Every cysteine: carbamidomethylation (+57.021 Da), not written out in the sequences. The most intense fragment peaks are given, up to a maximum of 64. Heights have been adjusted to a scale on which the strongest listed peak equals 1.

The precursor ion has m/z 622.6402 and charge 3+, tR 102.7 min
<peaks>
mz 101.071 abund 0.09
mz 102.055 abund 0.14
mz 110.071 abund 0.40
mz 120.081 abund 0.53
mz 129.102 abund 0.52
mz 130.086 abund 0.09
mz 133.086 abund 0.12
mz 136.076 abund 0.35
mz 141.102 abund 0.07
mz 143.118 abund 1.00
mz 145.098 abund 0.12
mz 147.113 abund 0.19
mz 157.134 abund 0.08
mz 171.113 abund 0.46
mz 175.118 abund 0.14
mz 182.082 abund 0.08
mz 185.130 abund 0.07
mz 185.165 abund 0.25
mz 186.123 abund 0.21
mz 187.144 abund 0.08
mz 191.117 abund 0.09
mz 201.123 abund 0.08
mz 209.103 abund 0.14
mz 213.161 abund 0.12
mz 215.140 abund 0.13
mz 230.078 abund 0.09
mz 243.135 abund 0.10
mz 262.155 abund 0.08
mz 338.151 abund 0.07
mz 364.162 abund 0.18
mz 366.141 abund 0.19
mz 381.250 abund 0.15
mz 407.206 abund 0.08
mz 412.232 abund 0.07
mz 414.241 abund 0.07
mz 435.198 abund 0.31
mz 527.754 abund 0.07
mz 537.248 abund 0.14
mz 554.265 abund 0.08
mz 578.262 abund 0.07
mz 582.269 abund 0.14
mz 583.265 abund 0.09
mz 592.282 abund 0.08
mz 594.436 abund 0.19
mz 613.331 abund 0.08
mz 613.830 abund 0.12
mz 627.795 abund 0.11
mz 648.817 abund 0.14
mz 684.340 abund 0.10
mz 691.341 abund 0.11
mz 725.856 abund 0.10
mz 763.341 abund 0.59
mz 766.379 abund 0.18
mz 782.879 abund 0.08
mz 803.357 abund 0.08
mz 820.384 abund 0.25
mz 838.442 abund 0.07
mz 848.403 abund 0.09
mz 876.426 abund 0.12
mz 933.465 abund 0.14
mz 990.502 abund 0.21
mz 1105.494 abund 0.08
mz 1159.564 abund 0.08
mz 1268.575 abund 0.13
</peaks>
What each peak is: 143.118 is a2, 763.341 is y6, 120.081 is immonium F, 171.113 is b2, 110.071 is immonium H, 136.076 is immonium Y, 435.198 is int. PEHA, 990.502 is b9, 364.162 is int. PEH, 582.269 is int. PEHAF, 102.055 is immonium E, 537.248 is y4, 1268.575 is y10, 876.426 is y7, 848.403 is y14(2+), 1105.494 is y9, 182.082 is y1
Best candidate: AVLEGKYDNIPEHAFY
Match probability: 0.90
Alternative assignments: none in contention
Modified residues: none; Molecular formula: C87H124N20O26; Explained intensity: 46%; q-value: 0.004; From protein: ATP synthase subunit beta, mitochondrial (ATP2, P00830); Specificity: one end was not made by the enzyme; Stretches of unproven order: A1-V2, L3-K6, D8-N9, P11-E12, H13-F15

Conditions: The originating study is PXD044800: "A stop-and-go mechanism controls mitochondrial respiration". Sample origin: Saccharomyces cerevisiae. The sample: material: mitochondria. The digesting enzyme was trypsin. The mass spectrometer was Orbitrap Exploris 480.